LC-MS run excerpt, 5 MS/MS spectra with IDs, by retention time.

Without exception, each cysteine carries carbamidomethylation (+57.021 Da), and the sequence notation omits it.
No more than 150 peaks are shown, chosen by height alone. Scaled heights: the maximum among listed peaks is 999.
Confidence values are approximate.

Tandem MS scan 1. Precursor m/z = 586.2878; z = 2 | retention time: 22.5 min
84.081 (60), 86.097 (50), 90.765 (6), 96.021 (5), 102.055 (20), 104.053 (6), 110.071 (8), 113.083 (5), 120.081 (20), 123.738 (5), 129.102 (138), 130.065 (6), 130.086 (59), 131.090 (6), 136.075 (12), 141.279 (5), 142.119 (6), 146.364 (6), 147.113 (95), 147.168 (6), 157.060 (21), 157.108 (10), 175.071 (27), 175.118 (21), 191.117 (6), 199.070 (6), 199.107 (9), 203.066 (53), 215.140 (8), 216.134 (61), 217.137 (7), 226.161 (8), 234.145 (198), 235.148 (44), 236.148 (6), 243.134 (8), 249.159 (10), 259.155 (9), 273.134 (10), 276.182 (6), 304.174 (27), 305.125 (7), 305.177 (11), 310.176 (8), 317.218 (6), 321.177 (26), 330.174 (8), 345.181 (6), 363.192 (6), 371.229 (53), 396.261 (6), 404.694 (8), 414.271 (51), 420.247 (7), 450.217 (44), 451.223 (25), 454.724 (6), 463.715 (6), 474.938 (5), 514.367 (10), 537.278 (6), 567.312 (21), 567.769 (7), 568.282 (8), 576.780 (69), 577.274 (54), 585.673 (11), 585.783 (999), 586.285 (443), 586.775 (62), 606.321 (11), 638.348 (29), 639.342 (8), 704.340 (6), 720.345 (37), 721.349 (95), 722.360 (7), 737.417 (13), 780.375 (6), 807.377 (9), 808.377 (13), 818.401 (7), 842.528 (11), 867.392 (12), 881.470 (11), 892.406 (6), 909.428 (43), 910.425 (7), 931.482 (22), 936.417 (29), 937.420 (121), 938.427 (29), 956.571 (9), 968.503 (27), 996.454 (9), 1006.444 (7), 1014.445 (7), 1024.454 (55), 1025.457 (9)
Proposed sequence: SDSGSVAFVSSK picked at isotope +1
How sure: 0.99
Theoretical neutral mass: 1169.5564 Da; Backbone bonds with an ion: 9 of 11; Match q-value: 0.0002
Ion assignments: 84.081 = imm(K-NH3) | 120.081 = imm(F) | 129.102 = y(1)-H2O | 130.086 = y(1)-NH3 | 131.090 = y(1)-NH3 M+1 | 147.113 = y(1) | 175.071 = a(2) | 203.066 = b(2) | 216.134 = y(2)-H2O | 217.137 = y(2)-H2O M+1 | 234.145 = y(2) | 235.148 = y(2) M+1 | 321.177 = y(3) | 420.247 = y(4) | 567.312 = y(5) | 576.780 = prec-H2O^2 | 577.274 = prec-NH3^2 | 585.783 = prec^2 | 586.285 = prec^2 M+1 | 638.348 = y(6) | 737.417 = y(7) | 881.470 = y(9) | 909.428 = a(10) | 910.425 = a(10) M+1 | 937.420 = b(10) | 938.427 = b(10) M+1 | 968.503 = y(10) | 1006.444 = b(11)-H2O | 1024.454 = b(11) | 1025.457 = b(11) M+1

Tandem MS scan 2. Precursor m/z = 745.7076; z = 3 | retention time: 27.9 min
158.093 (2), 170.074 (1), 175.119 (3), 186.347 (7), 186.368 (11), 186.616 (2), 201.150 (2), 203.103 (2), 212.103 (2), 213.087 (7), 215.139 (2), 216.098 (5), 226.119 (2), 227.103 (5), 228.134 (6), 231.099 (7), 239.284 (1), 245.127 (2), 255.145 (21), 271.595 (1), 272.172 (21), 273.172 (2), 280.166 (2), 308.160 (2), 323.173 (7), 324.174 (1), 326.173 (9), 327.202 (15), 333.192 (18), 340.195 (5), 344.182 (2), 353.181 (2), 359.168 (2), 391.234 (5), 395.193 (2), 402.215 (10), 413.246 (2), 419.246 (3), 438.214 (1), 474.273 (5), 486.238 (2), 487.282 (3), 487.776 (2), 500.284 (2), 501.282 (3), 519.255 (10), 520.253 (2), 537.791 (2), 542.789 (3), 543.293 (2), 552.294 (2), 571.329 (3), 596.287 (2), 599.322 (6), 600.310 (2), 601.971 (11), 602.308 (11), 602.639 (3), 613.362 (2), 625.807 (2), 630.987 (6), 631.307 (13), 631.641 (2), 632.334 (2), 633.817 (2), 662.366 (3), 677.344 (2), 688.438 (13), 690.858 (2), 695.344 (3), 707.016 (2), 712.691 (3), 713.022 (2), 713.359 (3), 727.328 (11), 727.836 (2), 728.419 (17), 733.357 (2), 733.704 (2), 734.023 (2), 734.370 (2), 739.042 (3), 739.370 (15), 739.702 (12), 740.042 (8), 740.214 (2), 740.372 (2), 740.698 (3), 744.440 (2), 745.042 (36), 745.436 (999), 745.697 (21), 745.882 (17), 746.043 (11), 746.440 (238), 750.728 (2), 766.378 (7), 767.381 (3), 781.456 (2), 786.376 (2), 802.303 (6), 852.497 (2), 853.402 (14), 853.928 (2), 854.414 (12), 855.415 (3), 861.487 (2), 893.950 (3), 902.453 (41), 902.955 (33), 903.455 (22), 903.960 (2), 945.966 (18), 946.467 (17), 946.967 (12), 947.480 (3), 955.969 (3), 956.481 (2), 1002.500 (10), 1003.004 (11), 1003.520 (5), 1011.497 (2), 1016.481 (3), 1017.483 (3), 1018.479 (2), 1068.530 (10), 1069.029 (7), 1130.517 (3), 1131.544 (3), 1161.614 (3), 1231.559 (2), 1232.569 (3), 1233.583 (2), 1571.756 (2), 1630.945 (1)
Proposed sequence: ETLSPTDHTREDAPALVEPR picked at isotope +1
How sure: 0.99
Theoretical neutral mass: 2233.0975 Da; Backbone bonds with an ion: 10 of 19; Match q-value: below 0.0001
Ion assignments: 158.093 = y(1)-NH3 | 175.119 = y(1) | 203.103 = a(2) | 213.087 = b(2)-H2O | 231.099 = b(2) | 255.145 = y(2)-NH3 | 272.172 = y(2) | 273.172 = y(2) M+1 | 326.173 = b(3)-H2O | 344.182 = b(3) | 391.234 = y(7)^2 | 500.284 = y(4) | 613.362 = y(5) | 727.328 = b(13)^2 | 727.836 = b(13)^2 M+1 | 739.370 = prec-H2O^3 | 739.702 = prec-H2O^3 M+1 | 740.042 = prec-H2O^3 M+2 | 740.372 = prec-H2O^3 M+3 | 781.456 = y(7) | 852.497 = y(8) | 853.928 = y(15)^2 | 893.950 = y(16)-NH3^2 | 902.453 = y(16)^2 | 902.955 = y(16)^2 M+1 | 903.455 = y(16)^2 M+2 | 903.960 = y(16)^2 M+3 | 945.966 = y(17)^2 | 946.467 = y(17)^2 M+1 | 946.967 = y(17)^2 M+2 | 1002.500 = y(18)^2 | 1003.004 = y(18)^2 M+1

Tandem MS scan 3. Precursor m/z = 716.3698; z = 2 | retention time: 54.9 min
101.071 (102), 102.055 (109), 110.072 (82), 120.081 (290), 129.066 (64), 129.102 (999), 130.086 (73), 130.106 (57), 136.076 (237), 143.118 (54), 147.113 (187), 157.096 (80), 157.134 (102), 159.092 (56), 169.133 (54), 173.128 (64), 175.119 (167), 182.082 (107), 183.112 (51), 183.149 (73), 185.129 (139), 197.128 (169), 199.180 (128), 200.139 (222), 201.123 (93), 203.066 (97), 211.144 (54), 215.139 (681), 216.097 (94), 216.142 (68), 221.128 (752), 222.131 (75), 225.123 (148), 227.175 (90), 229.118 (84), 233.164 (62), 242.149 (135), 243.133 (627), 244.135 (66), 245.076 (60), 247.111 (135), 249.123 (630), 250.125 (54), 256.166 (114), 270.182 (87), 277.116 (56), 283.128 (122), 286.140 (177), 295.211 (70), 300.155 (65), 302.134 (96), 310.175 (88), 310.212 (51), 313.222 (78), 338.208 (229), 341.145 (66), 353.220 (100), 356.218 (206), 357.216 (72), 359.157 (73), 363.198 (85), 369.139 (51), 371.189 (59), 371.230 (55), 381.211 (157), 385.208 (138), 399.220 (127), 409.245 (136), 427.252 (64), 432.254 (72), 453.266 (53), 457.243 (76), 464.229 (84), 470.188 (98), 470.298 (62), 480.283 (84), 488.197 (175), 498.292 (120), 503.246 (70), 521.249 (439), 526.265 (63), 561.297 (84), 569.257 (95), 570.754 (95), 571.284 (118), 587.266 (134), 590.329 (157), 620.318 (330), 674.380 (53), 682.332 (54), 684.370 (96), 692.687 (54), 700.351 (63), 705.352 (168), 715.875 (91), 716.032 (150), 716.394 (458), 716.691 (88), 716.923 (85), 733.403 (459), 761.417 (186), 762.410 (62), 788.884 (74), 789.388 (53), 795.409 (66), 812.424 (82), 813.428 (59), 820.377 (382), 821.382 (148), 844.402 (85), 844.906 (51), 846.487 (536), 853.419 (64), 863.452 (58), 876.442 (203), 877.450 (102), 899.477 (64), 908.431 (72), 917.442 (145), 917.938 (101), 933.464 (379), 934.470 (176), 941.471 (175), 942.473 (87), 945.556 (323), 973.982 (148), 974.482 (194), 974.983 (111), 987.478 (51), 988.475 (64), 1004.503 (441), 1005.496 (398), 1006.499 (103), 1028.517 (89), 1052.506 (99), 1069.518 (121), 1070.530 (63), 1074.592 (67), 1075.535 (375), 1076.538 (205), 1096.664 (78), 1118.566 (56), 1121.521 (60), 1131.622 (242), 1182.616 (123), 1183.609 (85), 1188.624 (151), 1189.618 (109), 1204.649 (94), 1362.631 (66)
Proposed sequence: TFLQEQLNFYK picked at isotope +1
How sure: 0.99
Theoretical neutral mass: 1429.7242 Da; Backbone bonds with an ion: 9 of 10; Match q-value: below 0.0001
Ion assignments: 101.071 = imm(Q) | 102.055 = imm(E) | 120.081 = imm(F) | 129.102 = y(1)-H2O | 130.086 = y(1)-NH3 | 130.106 = y(1)-H2O M+1 | 136.076 = imm(Y) | 147.113 = y(1) | 221.128 = a(2) | 222.131 = a(2) M+1 | 249.123 = b(2) | 250.125 = b(2) M+1 | 310.175 = y(2) | 457.243 = y(3) | 526.265 = y(8)-H2O^2 | 571.284 = y(4) | 684.370 = y(5) | 795.409 = y(6)-NH3 | 812.424 = y(6) | 813.428 = y(6) M+1 | 941.471 = y(7) | 942.473 = y(7) M+1 | 974.482 = b(8) | 1052.506 = y(8)-NH3 | 1069.518 = y(8) | 1070.530 = y(8) M+1 | 1182.616 = y(9) | 1183.609 = y(9) M+1

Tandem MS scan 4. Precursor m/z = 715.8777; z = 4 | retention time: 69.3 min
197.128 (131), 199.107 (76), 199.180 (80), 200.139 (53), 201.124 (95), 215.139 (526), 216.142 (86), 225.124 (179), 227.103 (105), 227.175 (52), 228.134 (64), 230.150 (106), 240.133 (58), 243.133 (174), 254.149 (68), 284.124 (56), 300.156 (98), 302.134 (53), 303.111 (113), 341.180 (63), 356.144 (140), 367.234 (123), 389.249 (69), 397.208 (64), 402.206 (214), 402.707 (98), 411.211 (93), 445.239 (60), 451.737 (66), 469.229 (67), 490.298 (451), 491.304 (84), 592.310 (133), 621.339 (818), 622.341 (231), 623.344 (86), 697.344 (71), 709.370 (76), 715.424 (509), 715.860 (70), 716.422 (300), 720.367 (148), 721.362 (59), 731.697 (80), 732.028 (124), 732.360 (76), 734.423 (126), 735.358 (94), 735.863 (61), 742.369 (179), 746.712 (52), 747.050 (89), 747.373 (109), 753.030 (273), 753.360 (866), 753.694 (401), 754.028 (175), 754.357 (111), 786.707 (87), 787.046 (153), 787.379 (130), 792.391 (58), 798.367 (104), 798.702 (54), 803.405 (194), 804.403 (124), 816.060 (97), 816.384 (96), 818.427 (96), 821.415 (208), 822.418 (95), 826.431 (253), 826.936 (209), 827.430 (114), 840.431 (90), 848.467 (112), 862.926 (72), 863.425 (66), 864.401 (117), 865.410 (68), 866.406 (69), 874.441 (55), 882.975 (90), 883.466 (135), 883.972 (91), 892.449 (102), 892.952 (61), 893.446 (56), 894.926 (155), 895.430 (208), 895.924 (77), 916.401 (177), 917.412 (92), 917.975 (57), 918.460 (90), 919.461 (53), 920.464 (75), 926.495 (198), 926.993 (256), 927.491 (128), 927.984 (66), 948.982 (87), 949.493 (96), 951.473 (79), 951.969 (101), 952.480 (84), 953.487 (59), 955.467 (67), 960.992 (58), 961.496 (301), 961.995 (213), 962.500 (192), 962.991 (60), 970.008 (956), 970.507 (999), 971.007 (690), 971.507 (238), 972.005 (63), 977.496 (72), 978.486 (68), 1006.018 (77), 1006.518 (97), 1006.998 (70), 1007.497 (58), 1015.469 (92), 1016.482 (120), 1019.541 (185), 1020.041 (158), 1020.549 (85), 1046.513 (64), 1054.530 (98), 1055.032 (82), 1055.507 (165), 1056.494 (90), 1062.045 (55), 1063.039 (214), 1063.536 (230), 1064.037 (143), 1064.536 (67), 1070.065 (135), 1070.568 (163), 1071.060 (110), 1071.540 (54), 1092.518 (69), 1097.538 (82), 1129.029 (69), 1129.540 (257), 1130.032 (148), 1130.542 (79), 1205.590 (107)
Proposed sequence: TKGSAFQTVSSLYREQLNNLMTTLR picked at isotope +2
How sure: 0.99
Theoretical neutral mass: 2857.4756 Da; Backbone bonds with an ion: 15 of 24; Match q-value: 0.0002
Ion assignments: 197.128 = int(TL-H2O) | 200.139 = int(LN-CO) | 201.124 = int(TV) | 215.139 = int(TL) | 216.142 = int(TL) M+1 | 228.134 = int(LN) | 230.150 = b(2) | 389.249 = y(3) | 402.206 = b(8)-H2O^2 | 402.707 = b(8)-H2O^2 M+1 | 411.211 = b(8)^2 | 445.239 = b(5) | 451.737 = b(9)-H2O^2 | 490.298 = y(4) | 491.304 = y(4) M+1 | 592.310 = b(6) | 621.339 = y(5) | 622.341 = y(5) M+1 | 623.344 = y(5) M+2 | 720.367 = b(7) | 734.423 = y(6) | 803.405 = b(8)-H2O | 804.403 = b(8)-H2O M+1 | 821.415 = b(8) | 822.418 = b(8) M+1 | 826.431 = y(13)^2 | 826.936 = y(13)^2 M+1 | 827.430 = y(13)^2 M+2 | 848.467 = y(7) | 882.975 = y(14)^2 | 892.449 = b(16)^2 | 892.952 = b(16)^2 M+1 | 893.446 = b(16)^2 M+2 | 917.975 = y(15)-NH3^2 | 926.495 = y(15)^2 | 926.993 = y(15)^2 M+1 | 927.491 = y(15)^2 M+2 | 960.992 = y(16)-H2O^2 | 961.496 = y(16)-NH3^2 | 961.995 = y(16)-NH3^2 M+1 | 962.500 = y(16)-NH3^2 M+2 | 970.008 = y(16)^2 | 970.507 = y(16)^2 M+1 | 971.007 = y(16)^2 M+2 | 971.507 = y(16)^2 M+3 | 1006.018 = b(18)^2 | 1006.518 = b(18)^2 M+1 | 1019.541 = y(17)^2 | 1020.041 = y(17)^2 M+1 | 1020.549 = y(17)^2 M+2 | 1054.530 = b(19)-NH3^2 | 1055.032 = b(19)-NH3^2 M+1 | 1063.039 = b(19)^2 | 1063.536 = b(19)^2 M+1 | 1064.037 = b(19)^2 M+2 | 1064.536 = b(19)^2 M+3 | 1070.065 = y(18)^2 | 1070.568 = y(18)^2 M+1 | 1071.060 = y(18)^2 M+2

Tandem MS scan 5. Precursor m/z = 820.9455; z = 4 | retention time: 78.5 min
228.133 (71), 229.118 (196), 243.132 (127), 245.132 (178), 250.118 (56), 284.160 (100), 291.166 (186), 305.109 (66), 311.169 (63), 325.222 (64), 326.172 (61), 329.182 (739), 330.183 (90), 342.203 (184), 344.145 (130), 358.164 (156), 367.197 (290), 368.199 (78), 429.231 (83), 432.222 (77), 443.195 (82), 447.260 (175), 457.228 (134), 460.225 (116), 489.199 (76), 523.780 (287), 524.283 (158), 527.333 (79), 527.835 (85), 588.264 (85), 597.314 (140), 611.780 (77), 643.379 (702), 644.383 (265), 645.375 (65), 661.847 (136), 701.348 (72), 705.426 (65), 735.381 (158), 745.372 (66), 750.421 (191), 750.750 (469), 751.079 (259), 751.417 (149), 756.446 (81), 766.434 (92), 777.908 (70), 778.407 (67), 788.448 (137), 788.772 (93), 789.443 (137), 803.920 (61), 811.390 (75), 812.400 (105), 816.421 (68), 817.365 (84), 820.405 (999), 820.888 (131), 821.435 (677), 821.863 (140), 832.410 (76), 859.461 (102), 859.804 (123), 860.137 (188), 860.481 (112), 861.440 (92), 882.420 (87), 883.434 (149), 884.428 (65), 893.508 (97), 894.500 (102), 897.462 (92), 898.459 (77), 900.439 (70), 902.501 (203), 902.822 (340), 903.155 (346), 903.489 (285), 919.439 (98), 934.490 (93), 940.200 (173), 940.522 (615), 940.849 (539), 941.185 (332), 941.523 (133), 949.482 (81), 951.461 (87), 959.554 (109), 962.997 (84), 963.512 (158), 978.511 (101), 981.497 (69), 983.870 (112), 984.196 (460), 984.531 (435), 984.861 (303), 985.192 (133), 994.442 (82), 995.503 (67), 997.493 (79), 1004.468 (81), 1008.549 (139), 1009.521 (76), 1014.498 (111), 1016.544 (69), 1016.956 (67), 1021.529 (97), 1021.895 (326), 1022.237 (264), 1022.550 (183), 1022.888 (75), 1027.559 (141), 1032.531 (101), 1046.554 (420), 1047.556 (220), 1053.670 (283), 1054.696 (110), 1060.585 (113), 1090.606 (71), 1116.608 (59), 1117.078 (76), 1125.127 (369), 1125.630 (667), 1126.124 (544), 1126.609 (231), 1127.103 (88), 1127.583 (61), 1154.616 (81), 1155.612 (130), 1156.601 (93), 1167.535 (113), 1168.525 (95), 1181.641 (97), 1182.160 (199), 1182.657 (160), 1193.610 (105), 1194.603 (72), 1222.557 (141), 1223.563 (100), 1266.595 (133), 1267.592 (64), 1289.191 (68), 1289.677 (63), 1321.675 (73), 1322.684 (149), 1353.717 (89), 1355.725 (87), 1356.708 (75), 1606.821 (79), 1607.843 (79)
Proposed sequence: TNLMLEDVLPVKEQLAQSLFDHIPVGVGSK picked at isotope +3
How sure: 0.98
Theoretical neutral mass: 3276.7428 Da; Backbone bonds with an ion: 17 of 29; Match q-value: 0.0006
Ion assignments: 291.166 = y(3) | 311.169 = b(3)-H2O | 325.222 = int(PVK) | 329.182 = b(3) | 330.183 = b(3) M+1 | 344.145 = int(EDV) | 358.164 = int(LED) | 443.195 = b(4)-NH3 | 447.260 = y(5) | 457.228 = int(LEDV) | 460.225 = b(4) | 489.199 = int(MLED) | 643.379 = y(7) | 644.383 = y(7) M+1 | 750.421 = y(21)^3 | 750.750 = y(21)^3 M+1 | 751.079 = y(21)^3 M+2 | 751.417 = y(21)^3 M+3 | 777.908 = y(15)^2 | 778.407 = y(15)^2 M+1 | 817.365 = b(7) | 859.461 = y(24)^3 | 893.508 = y(9) | 902.501 = y(25)^3 | 940.200 = y(26)^3 | 962.997 = y(18)^2 | 963.512 = b(26)^3 | 983.870 = y(27)^3 | 984.196 = y(27)^3 M+1 | 984.531 = y(27)^3 M+2 | 984.861 = y(27)^3 M+3 | 1008.549 = y(10) | 1116.608 = y(21)-NH3^2 | 1125.127 = y(21)^2 | 1125.630 = y(21)^2 M+1 | 1126.124 = y(21)^2 M+2 | 1126.609 = b(20)-H2O^2 | 1127.103 = b(20)-H2O^2 M+1 | 1155.612 = y(11) | 1181.641 = y(22)^2 | 1355.725 = y(13)

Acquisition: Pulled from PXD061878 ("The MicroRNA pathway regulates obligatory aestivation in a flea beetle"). Origin (species): Psylliodes chrysocephalus. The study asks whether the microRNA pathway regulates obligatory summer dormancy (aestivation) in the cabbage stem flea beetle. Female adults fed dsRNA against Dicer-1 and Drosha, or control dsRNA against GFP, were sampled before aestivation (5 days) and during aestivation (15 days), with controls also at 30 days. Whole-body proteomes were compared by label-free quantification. Sample conditions: material: whole body, adult females (pool of 4). Proteolytic enzyme: trypsin. Spectra were acquired by HCD fragmentation; the instrument was Q Exactive.